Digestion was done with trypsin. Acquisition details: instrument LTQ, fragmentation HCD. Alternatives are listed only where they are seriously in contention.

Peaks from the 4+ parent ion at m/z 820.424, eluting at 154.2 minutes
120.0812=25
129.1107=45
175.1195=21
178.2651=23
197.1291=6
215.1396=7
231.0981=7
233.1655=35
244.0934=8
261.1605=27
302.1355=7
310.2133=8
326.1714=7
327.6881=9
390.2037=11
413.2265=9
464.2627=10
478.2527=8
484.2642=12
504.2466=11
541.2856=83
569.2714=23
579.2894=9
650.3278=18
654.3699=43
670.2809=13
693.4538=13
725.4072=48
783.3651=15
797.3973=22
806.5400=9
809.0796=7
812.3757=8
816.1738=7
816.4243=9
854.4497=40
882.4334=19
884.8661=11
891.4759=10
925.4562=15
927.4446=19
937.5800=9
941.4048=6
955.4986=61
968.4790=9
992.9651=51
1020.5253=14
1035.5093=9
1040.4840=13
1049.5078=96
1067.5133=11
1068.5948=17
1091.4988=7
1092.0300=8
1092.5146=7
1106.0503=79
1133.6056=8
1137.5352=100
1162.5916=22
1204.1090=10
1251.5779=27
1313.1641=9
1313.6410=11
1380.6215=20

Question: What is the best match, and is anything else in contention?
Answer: SGESTHALVGGAFAAERPDMILLTEAIGAHTR, high, 99%

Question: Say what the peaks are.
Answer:
mz,ion
120.08,immonium F
175.12,y1
197.13,internal LT-H2O
215.14,internal LT
231.10,internal TE
302.14,internal TEA
327.69,y6++
413.23,y3
478.25,y9++
484.26,y4
541.29,y5
654.37,y6
670.28,b7
725.41,y7
783.37,b8
809.08,b24+++
854.45,y8
882.43,b9
927.44,b19++
955.50,y9
992.97,b20++
1049.51,b21++
1067.51,b12
1106.05,b22++
1162.59,b23++
1204.11,b24-H2O++
1313.16,b26++

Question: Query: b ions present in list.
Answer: b7, b8, b9, b12, b19, b20, b21, b22, b23, b24 and b26.